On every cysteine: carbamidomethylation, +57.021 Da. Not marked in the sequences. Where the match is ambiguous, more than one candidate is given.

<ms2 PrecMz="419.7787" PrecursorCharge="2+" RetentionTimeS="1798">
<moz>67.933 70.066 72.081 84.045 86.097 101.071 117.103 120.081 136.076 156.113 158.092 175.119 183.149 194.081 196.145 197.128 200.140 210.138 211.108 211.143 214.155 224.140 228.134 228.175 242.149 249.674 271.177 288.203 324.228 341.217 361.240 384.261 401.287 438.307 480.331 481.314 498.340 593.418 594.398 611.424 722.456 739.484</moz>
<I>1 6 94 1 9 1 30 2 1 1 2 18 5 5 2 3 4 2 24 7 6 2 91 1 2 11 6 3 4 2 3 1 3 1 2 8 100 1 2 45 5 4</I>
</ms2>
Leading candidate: VQIPILR (near certain)
Modified residues: none
Calculated monoisotopic mass: 837.5436 Da
Intensity explained: 89%
Bonds covered: 6 of 6
Precursor neutral mass: 837.543 Da
Order not shown by the fragments: none
Labelled peaks: 498.340 (y4); 72.081 (imm V); 228.134 (b2); 611.424 (y5); 211.108 (b2-NH3); 175.119 (y1); 249.674 (y4^2+); 86.097 (imm L/I); 481.314 (y4-NH3); 211.143 (internal IP); 271.177 (y2-NH3); 70.066 (imm P); 214.155 (internal QI-CO); 183.149 (internal IP-CO); 722.456 (y6-NH3); 200.140 (a2); 324.228 (internal IPI); 739.484 (y6); 288.203 (y2); 401.287 (y3); 594.398 (y5-NH3); 341.217 (b3); 242.149 (internal QI); 480.331 (y4-H2O); 158.092 (y1-NH3); 101.071 (imm Q); 384.261 (y3-NH3); 84.045 (imm Q-NH3)

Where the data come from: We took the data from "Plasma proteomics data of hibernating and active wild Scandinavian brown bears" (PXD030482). Source organism: Ursus arctos arctos. Plasma proteomics of wild subadult Scandinavian brown bears sampled during hibernation (winter) and in the active state (summer). Paired winter and summer samples from the same bears allow identification of proteins linked to hibernation physiology. Proteins were digested with trypsin. Tandem mass spectra were obtained on Q Exactive HF by means of HCD fragmentation.